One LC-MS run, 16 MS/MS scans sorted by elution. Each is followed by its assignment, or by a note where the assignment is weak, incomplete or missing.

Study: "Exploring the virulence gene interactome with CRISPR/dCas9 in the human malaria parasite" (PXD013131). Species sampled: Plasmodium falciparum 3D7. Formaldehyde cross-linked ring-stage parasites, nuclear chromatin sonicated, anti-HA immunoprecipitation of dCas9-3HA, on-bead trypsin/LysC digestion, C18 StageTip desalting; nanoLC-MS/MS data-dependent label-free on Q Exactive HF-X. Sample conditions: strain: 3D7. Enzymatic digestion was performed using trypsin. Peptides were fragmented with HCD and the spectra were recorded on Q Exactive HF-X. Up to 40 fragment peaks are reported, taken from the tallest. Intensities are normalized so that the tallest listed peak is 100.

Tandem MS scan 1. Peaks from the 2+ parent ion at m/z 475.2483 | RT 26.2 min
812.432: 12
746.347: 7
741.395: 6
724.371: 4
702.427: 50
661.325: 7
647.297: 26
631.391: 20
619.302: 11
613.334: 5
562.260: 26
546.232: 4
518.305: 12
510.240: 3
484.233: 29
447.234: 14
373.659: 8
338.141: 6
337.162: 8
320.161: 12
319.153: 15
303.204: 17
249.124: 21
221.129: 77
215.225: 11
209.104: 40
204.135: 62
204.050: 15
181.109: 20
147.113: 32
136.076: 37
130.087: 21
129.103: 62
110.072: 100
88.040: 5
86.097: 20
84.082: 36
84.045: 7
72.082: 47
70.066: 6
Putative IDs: {"HAQFYVGK": "very high"}
Mods: none | Elemental formula: C45H64N12O11 | Cleavages seen: 7 of 7 | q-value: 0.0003
Peak identities: [(147.113, "y1"), (204.135, "y2"), (303.204, "y3"), (613.334, "y5"), (741.395, "y6"), (812.432, "y7"), (209.104, "b2"), (337.162, "b3"), (484.233, "b4"), (647.297, "b5"), (129.103, "y1-H2O"), (130.087, "y1-NH3"), (724.371, "y6-NH3"), (319.153, "b3-H2O"), (181.109, "a2"), (619.302, "a5"), (320.161, "YVG internal"), (510.240, "AQFY internal"), (72.082, "V immonium"), (84.045, "Q-NH3 immonium"), (84.082, "K-NH3 immonium"), (110.072, "H immonium"), (136.076, "Y immonium")]

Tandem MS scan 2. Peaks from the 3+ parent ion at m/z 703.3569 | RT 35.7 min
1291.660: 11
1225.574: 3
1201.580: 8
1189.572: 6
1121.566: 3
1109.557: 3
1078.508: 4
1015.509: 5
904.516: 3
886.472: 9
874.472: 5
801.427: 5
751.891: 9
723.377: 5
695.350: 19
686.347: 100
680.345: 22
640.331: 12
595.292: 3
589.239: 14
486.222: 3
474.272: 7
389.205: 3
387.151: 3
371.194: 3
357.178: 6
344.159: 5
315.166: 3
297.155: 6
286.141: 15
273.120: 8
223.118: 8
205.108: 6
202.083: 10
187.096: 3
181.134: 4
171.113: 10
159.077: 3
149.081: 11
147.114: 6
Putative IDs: {"NSAAYVGPSNNEHAISHVLK": "high"}
Mods: none | Elemental formula: C91H142N28O30 | Cleavages seen: 7 of 19 | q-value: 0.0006
Peak identities: [(147.114, "y1"), (723.377, "y13++"), (751.891, "y14++"), (801.427, "y15++"), (202.083, "b2"), (273.120, "b3"), (344.159, "b4")]

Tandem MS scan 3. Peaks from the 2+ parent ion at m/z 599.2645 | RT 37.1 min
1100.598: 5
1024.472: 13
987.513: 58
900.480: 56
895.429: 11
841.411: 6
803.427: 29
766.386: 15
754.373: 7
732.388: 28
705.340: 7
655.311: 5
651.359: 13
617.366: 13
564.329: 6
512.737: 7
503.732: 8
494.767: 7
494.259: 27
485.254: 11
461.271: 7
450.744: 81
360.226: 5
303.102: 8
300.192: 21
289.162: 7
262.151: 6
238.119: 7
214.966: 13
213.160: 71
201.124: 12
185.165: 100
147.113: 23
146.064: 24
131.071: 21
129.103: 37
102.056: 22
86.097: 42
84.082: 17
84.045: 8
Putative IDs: {"(+42.01)-MEEDSFKNR": "high"}
Mods: acetylation on the N-terminus | Elemental formula: C49H76N14O19S | Cleavages seen: 6 of 8 | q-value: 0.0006
Peak identities: [(289.162, "y2"), (564.329, "y4"), (651.359, "y5"), (766.386, "y6"), (895.429, "y7"), (1024.472, "y8"), (512.737, "y8++"), (303.102, "b2"), (503.732, "y8-H2O++"), (146.064, "a1"), (84.045, "E-H2O immonium"), (84.082, "K-NH3 immonium"), (102.056, "E immonium")]

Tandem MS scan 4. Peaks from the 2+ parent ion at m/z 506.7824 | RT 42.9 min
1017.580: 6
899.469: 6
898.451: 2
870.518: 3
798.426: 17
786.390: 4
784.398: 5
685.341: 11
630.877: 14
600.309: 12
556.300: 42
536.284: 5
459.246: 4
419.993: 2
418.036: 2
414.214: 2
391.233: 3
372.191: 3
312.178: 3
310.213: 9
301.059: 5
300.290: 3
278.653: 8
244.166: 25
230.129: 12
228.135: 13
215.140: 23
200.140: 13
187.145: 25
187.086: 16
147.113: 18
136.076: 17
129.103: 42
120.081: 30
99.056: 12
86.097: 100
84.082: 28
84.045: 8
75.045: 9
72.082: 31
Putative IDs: {"LTLEPFHR": "very high"}
Mods: none | Elemental formula: C47H73N13O12 | Cleavages seen: 6 of 7 | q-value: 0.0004
Peak identities: [(312.178, "y2"), (459.246, "y3"), (556.300, "y4"), (278.653, "y4++"), (685.341, "y5"), (798.426, "y6"), (899.469, "y7"), (215.140, "b2"), (310.213, "b3-H2O"), (187.145, "a2"), (84.045, "E-H2O immonium"), (86.097, "L/I immonium"), (120.081, "F immonium")]

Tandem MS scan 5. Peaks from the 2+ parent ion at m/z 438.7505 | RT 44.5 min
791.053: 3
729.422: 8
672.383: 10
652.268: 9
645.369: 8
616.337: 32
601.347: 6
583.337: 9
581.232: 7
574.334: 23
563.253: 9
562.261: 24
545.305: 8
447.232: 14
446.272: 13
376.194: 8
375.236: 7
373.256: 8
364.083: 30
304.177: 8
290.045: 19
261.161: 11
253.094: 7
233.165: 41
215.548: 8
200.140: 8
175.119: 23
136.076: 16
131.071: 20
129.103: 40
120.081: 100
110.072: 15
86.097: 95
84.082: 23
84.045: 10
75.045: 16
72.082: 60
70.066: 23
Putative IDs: {"FLAGDVVR": "very high"}
Mods: none | Elemental formula: C40H65N11O11 | Cleavages seen: 5 of 7 | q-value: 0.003
Peak identities: [(175.119, "y1"), (373.256, "y3"), (545.305, "y5"), (616.337, "y6"), (729.422, "y7"), (261.161, "b2"), (233.165, "a2"), (72.082, "V immonium"), (86.097, "L/I immonium"), (120.081, "F immonium")]

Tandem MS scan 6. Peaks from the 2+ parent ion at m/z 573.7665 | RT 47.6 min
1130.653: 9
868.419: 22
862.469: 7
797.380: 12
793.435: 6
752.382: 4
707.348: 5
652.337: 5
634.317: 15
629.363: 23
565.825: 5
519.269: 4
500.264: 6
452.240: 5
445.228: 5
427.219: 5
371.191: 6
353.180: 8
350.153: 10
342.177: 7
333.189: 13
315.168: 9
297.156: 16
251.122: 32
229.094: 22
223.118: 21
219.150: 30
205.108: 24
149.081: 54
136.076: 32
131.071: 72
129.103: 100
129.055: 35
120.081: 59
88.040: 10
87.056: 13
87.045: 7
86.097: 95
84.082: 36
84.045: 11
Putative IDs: {"MFAYSVDGTR": "high"}
Mods: none | Elemental formula: C50H75N13O16S | Cleavages seen: 4 of 9 | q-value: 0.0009
Peak identities: [(333.189, "y3"), (634.317, "y6"), (797.380, "y7"), (868.419, "y8"), (350.153, "b3"), (251.122, "a2"), (88.040, "D immonium"), (120.081, "F immonium"), (136.076, "Y immonium")]

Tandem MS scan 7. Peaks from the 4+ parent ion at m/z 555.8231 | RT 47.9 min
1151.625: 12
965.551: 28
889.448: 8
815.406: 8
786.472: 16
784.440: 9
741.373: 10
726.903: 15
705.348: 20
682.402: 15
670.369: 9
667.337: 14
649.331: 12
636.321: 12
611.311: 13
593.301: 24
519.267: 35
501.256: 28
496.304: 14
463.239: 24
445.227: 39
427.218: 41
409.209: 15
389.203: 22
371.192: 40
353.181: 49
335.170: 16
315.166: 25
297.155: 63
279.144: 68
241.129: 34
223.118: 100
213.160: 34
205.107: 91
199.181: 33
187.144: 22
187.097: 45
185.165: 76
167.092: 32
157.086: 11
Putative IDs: {"ILSTLNKEDLKPSVSVALHR": "low"}
Peak identities: [(496.304, "y4"), (682.402, "y6"), (965.551, "y9"), (199.181, "a2")]

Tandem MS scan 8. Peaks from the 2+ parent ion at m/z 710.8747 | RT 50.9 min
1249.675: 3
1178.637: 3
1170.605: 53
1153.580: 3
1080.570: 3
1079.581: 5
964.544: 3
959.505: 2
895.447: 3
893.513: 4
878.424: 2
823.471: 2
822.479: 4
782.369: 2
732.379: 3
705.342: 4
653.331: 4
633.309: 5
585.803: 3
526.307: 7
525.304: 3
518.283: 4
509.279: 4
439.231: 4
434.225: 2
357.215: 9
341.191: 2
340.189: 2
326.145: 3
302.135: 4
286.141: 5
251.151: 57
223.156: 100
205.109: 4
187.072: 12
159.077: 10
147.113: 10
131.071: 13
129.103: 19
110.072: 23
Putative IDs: {"HIPNNLVDELEK": "very high"}
Mods: none | Elemental formula: C62H101N17O21 | Cleavages seen: 6 of 11 | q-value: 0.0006
Peak identities: [(147.113, "y1"), (518.283, "y4"), (633.309, "y5"), (732.379, "y6"), (959.505, "y8"), (1170.605, "y10"), (585.803, "y10++"), (251.151, "b2"), (129.103, "y1-H2O"), (1153.580, "y10-NH3"), (223.156, "a2"), (326.145, "PNN internal"), (439.231, "IPNN internal"), (110.072, "H immonium")]

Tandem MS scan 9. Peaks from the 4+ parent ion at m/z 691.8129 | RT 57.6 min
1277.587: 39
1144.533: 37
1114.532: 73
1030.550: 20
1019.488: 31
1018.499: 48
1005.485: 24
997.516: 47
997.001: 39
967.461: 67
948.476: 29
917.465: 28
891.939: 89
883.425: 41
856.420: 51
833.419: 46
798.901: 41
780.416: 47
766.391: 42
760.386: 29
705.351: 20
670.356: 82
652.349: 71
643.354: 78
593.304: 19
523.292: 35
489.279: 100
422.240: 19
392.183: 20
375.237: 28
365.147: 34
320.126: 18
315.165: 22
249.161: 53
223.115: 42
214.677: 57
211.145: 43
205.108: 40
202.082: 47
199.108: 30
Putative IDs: {"NSYIDYDKMDNKYFSNNYNSLR": "high"}
Mods: none | Elemental formula: C121H174N32O41S | Cleavages seen: 9 of 21 | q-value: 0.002
Peak identities: [(375.237, "y3"), (489.279, "y4"), (652.349, "y5"), (766.391, "y6"), (967.461, "y8"), (1114.532, "y9"), (1277.587, "y10"), (202.082, "b2"), (365.147, "b3"), (315.165, "NSL internal"), (392.183, "YID internal")]

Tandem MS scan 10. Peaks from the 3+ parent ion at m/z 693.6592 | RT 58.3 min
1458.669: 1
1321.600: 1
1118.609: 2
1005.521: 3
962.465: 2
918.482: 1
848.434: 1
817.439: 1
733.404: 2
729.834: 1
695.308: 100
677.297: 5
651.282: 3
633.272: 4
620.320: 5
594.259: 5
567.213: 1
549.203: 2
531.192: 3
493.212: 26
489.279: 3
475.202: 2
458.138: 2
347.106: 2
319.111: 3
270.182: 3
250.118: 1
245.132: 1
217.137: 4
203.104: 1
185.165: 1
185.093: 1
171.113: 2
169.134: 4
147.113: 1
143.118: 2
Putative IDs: {"IMNYVHETNEDIMSNLR": "high"}
Mods: none | Elemental formula: C87H139N25O30S2 | Cleavages seen: 7 of 16 | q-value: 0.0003
Peak identities: [(489.279, "y4"), (620.320, "y5"), (733.404, "y6"), (848.434, "y7"), (1321.600, "y11"), (1458.669, "y12"), (729.834, "y12++"), (245.132, "b2"), (217.137, "a2")]
Probable second peptide in the scan: GIVISTGLDTQVGK/2 at m/z 694.39, with y1 147.113, b2 171.113, b3 270.182, y8 817.439, y10 1005.521, y11 1118.609

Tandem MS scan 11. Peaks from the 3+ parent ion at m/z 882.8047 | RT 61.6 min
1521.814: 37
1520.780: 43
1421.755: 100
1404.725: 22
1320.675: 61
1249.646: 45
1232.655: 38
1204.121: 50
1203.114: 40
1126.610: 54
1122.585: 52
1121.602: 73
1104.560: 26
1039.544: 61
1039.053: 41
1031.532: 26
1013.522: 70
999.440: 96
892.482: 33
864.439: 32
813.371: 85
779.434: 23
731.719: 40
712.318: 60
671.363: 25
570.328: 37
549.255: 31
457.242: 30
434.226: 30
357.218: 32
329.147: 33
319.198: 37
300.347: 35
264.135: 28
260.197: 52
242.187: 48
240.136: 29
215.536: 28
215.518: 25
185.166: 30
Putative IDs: {"LKDNVTLDNIVTAQTQNFNKEIK": "very high"}
Mods: none | Elemental formula: C115H192N32O39 | Cleavages seen: 12 of 22 | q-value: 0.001
Peak identities: [(260.197, "y2"), (892.482, "y7"), (1121.602, "y9"), (1249.646, "y10"), (1320.675, "y11"), (1421.755, "y12"), (1520.780, "y13"), (1039.053, "y18++"), (1203.114, "y21++"), (242.187, "b2"), (357.218, "b3"), (570.328, "b5"), (671.363, "b6"), (1013.522, "b9"), (1126.610, "b10"), (1104.560, "y9-NH3"), (1404.725, "y12-NH3"), (329.147, "DNV internal"), (457.242, "KDNV internal")]

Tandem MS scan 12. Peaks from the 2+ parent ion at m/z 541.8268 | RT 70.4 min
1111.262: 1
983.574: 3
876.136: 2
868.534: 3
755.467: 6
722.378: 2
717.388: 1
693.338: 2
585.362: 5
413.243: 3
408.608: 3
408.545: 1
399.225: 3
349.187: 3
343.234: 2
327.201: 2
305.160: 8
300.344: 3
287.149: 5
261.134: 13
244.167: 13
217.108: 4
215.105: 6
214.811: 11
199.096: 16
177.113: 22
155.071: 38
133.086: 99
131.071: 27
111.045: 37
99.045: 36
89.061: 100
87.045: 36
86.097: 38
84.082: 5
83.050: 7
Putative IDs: {"VDLGIIEVPK": "high"}
Mods: none | Elemental formula: C50H87N11O15 | Cleavages seen: 6 of 9 | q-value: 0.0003
Peak identities: [(244.167, "y2"), (343.234, "y3"), (585.362, "y5"), (755.467, "y7"), (868.534, "y8"), (983.574, "y9"), (215.105, "b2"), (84.082, "K-NH3 immonium"), (86.097, "L/I immonium")]

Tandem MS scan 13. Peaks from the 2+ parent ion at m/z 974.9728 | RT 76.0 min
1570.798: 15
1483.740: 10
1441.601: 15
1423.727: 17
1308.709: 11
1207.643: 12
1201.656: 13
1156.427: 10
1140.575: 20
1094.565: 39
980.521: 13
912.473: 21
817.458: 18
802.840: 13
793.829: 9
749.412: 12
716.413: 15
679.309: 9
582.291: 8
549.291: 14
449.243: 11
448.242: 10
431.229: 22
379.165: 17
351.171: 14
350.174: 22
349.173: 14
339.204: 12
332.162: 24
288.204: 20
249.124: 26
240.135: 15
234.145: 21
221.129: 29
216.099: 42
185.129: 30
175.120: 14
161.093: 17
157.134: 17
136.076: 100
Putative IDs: {"TNYFDTINYTSLNNIR": "very high"}
Mods: none | Elemental formula: C86H129N23O29 | Cleavages seen: 11 of 15 | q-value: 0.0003
Peak identities: [(175.120, "y1"), (288.204, "y2"), (716.413, "y6"), (817.458, "y7"), (980.521, "y8"), (1094.565, "y9"), (1207.643, "y10"), (1308.709, "y11"), (1423.727, "y12"), (1570.798, "y13"), (216.099, "b2"), (379.165, "b3"), (351.171, "a3"), (136.076, "Y immonium")]

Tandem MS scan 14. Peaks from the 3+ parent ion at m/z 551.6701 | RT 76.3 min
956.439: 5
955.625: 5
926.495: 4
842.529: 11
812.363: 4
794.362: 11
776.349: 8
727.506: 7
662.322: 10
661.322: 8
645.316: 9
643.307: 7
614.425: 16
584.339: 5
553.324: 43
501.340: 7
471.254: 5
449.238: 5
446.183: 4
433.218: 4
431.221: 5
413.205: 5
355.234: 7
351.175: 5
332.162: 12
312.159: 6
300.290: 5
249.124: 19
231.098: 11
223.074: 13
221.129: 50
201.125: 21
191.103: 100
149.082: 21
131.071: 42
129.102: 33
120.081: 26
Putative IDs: {"IKDNLNLDLIQIIK": "high"}
Mods: none | Elemental formula: C75H133N19O22 | Cleavages seen: 7 of 13 | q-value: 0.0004
Peak identities: [(501.340, "y4"), (614.425, "y5"), (727.506, "y6"), (842.529, "y7"), (955.625, "y8"), (471.254, "b4"), (584.339, "b5"), (926.495, "b8"), (129.102, "y1-H2O")]

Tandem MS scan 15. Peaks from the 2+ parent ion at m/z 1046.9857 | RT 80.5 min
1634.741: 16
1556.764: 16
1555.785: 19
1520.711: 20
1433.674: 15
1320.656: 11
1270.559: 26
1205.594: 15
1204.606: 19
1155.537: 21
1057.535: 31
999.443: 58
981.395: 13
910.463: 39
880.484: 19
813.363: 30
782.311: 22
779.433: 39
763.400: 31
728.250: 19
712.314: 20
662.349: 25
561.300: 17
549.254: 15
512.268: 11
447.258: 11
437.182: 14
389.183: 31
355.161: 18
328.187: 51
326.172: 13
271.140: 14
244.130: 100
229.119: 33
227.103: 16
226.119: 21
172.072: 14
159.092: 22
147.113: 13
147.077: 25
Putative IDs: {"IDVMNSNDFFFTTNSNVK": "very high"}
Mods: none | Elemental formula: C92H137N23O31S | Cleavages seen: 13 of 17 | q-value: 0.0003
Peak identities: [(147.113, "y1"), (447.258, "y4"), (561.300, "y5"), (662.349, "y6"), (763.400, "y7"), (910.463, "y8"), (1057.535, "y9"), (1204.606, "y10"), (1433.674, "y12"), (1520.711, "y13"), (1634.741, "y14"), (229.119, "b2"), (328.187, "b3")]

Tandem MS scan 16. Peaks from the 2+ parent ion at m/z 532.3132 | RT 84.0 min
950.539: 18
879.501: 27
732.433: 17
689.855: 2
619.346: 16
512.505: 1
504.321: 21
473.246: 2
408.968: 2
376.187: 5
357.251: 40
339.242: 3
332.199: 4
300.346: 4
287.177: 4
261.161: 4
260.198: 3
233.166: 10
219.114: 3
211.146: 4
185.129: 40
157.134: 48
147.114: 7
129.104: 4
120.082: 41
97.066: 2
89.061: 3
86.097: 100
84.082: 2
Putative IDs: {"IAFLDFPLK": "very high"}
Mods: none | Elemental formula: C54H82N10O12 | Cleavages seen: 8 of 8 | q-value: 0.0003
Peak identities: [(147.114, "y1"), (260.198, "y2"), (357.251, "y3"), (504.321, "y4"), (619.346, "y5"), (732.433, "y6"), (879.501, "y7"), (950.539, "y8"), (185.129, "b2"), (332.199, "b3"), (129.104, "y1-H2O"), (339.242, "y3-H2O"), (157.134, "a2"), (211.146, "PL internal"), (219.114, "AF internal"), (233.166, "FL-CO internal"), (261.161, "FL internal"), (376.187, "FLD internal"), (84.082, "K-NH3 immonium"), (86.097, "L/I immonium"), (120.082, "F immonium")]